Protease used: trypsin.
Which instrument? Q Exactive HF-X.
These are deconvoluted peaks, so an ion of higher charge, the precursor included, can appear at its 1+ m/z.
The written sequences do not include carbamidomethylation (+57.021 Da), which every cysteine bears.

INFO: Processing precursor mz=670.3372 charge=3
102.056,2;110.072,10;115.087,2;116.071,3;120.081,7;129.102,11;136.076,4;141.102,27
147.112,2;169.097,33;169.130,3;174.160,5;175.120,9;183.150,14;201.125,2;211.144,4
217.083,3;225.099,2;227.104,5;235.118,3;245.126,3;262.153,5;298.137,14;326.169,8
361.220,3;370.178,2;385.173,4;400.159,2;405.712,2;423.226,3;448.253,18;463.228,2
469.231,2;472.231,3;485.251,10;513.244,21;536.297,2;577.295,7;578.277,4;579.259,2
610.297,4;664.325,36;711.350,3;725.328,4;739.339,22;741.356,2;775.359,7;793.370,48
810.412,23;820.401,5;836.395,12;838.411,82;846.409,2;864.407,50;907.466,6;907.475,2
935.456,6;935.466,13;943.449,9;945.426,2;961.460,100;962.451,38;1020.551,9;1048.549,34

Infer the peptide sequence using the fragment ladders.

From precursor m/z 670.3372 and charge 3+, the neutral mass comes to 2007.990 Da.

The y series is read from the C-terminus and starts from water plus a proton (19.018):
y1 175.120: +156.102 = R
y2 262.153: +87.033 = S
y3 361.220: +99.067 = V
y4 448.253: +87.033 = S
y5 577.295: +129.042 = E
y6 664.325: +87.030 = S
y7 793.370: +129.045 = E
y8 864.407: +71.037 = A
y9 961.460: +97.053 = P
End of the y ladder to MH+: 1047.54 = a stretch of undetermined residues

b series, N-terminal residue first, counted from a proton (1.007):
b 513.244: +512.237 = a stretch of undetermined residues
b 610.297: +97.053 = P
b 739.339: +129.042 = E
b 838.411: +99.072 = V
b 935.466: +97.055 = P
b 1048.549: +113.083 = L/I

Partial sequence: <gap 512.237>PEVPLPAESESVSR. Each L may be isoleucine.

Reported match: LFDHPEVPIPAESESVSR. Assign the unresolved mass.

The gap of 512.237 is LFDH, calculated 512.238.
Total: 2007.990 Da calculated, 2007.990 Da from the precursor.

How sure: 99%
Labelled peaks: imm E = 102.056 | imm H = 110.072 | imm F = 120.081 | internal PA-CO = 141.102 | internal PA = 169.097 | y1 = 175.120 | internal PI-CO = 183.150 | internal PI = 211.144 | internal ES = 217.083 | internal PE = 227.104 | internal HP = 235.118 | y2-NH3 = 245.126 | y2 = 262.153 | internal PEV = 326.169 | y3 = 361.220 | b6++ = 370.178 | internal PAES = 385.173 | internal FDH = 400.159 | internal PEVP = 423.226 | y4 = 448.253 | internal HPEV = 463.228 | y9-H2O++ = 472.231 | a4 = 485.251 | b4 = 513.244 | y5 = 577.295 | b5 = 610.297 | y6 = 664.325 | a6 = 711.350 | b6 = 739.339 | y7-H2O = 775.359 | y7 = 793.370 | a7 = 810.412 | b7-H2O = 820.401 | b7 = 838.411 | y8 = 864.407 | a8 = 907.466 | b8 = 935.466 | y9-H2O = 943.449 | y9 = 961.460 | a9 = 1020.551 | b9 = 1048.549